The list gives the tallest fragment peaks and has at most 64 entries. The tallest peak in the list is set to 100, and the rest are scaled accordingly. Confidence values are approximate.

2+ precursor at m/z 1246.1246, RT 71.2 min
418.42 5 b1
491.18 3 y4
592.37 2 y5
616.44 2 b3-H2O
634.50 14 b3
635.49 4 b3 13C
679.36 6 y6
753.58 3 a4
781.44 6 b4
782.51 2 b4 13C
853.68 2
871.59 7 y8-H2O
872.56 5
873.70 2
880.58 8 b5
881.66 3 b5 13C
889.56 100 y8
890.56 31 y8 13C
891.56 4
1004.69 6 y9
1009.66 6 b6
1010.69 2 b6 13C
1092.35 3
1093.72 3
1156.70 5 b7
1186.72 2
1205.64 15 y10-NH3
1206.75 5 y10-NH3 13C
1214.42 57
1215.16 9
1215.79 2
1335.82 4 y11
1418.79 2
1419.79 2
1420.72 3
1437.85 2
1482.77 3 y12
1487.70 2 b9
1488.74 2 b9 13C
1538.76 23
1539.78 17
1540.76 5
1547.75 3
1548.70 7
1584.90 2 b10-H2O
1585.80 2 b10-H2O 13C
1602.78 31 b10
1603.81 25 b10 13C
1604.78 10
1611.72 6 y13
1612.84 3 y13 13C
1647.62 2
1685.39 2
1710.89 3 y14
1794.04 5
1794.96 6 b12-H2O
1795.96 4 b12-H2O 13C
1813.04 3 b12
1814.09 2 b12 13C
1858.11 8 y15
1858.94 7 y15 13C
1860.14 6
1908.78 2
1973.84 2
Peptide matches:
#1 [iTRAQ8plex]-LTDFVEM[Oxidation]IW[Dioxidation]DPLSTSQTR, probability 90%
Modified residues: an iTRAQ 8-plex tag on the N-terminus, oxidation on M7 and dioxidation on W9
Molecular formula: C102[13C]7H171N26[15N]O37S
Explained intensity: 66%
Order not fixed by the main ion series: T2-D3, I8-W9, P11-L12, S15-R18

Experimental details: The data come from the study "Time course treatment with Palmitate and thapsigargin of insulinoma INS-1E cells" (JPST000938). Species sampled: Rattus rattus. Sample conditions: material: INS-1E insulinoma cells; strain: INS-1E. Digestion: trypsin. The mass spectrometer used was LTQ Orbitrap Velos, with CID as the fragmentation method. Fragments were measured at unit resolution, so match them within 0.5 m/z.